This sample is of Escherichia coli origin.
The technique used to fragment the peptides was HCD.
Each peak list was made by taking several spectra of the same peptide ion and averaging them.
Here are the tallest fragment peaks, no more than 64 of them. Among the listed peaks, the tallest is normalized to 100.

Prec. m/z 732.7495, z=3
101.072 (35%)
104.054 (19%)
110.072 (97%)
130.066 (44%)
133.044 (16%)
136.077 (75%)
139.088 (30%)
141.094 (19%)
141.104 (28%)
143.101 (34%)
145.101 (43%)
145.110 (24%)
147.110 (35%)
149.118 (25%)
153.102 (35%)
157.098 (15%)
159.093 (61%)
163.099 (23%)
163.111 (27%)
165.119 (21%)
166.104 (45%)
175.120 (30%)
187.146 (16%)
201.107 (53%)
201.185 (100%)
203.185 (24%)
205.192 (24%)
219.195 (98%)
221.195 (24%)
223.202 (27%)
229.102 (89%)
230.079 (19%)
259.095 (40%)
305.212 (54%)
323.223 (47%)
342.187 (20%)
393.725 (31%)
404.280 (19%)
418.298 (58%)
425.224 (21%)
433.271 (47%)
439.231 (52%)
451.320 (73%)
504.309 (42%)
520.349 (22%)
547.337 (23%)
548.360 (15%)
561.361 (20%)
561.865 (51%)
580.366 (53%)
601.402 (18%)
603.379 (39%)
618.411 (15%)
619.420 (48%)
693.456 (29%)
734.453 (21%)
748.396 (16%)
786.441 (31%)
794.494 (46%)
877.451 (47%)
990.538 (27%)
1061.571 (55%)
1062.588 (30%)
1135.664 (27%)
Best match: [iTRAQ8plex]-QAVNC[Carbamidomethyl]LAPMITLEK[iTRAQ8plex]
How sure: 0.99
Chemical formula: C82[13C]14H166N24[15N]2O27S2 | Intensity explained: 28% | Bonds covered: 10 of 13 | Protein match: Transcription antitermination protein RfaH (rfaH, P0AFW0) | Position in protein: 24-37 | Taxon: Escherichia coli | Stretches of unproven order: N4-C5, P8-I10
Ion assignments: [(451.320, "y1"), (580.366, "y2"), (693.456, "y3"), (794.494, "y4"), (1135.664, "y7"), (433.271, "b1"), (504.309, "b2"), (603.379, "b3"), (877.451, "b5"), (990.538, "b6"), (1061.571, "b7"), (342.187, "int(PMI)"), (101.072, "Q immonium"), (104.054, "M immonium"), (133.044, "C(cam) immonium"), (305.212, "tag ion"), (1062.588, "b7 13C")]